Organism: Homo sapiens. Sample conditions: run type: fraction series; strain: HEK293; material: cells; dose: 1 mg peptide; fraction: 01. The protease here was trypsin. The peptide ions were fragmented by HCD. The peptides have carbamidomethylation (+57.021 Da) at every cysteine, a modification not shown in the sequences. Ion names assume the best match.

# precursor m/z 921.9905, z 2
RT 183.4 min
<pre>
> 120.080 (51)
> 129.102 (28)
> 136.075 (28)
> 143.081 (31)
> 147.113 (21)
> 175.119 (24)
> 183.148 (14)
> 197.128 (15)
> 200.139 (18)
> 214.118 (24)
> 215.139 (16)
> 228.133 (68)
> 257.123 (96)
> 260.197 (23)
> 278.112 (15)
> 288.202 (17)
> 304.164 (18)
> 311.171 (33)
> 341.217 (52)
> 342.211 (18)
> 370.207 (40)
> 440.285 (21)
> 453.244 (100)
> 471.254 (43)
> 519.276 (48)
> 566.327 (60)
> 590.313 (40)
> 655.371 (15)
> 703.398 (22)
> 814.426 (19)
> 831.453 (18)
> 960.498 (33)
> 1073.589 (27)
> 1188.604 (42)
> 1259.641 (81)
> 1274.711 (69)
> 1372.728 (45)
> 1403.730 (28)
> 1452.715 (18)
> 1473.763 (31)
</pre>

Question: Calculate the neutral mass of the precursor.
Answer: Multiplying (m/z − 1.00728) by 2 gives a neutral mass of 1841.966 Da.

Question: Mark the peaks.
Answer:
y_1 +K	147.11
y_2 +L	260.20
y_5 +GSD	519.28
y_6 +A	590.31
y_7 +L	703.40
y_8 +Q	831.45
y_9 +E	960.50
y_10 +L	1073.59
y_11 +D	1188.60
y_12 +A	1259.64
y_13 +L	1372.73
y_14 +T	1473.76
b_1 +(+43.01)-V	143.08
b_2 +N	257.12
b_3 +L	370.21
b_4 +T	471.25
b_6 +LA	655.37
y_1-H2O	129.10
y_8-NH3	814.43
b_4-H2O	453.24
b_5-H2O	566.33
a_3	342.21
internal-LT-H2O	197.13
internal-NL-CO	200.14
internal-LT	215.14
internal-NL	228.13

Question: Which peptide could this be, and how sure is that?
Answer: (+43.01)-VNLTLADLEQLAGSDLK, probability 0.99

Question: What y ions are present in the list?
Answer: y1, y2, y5, y6, y7, y8, y9, y10, y11, y12, y13 and y14.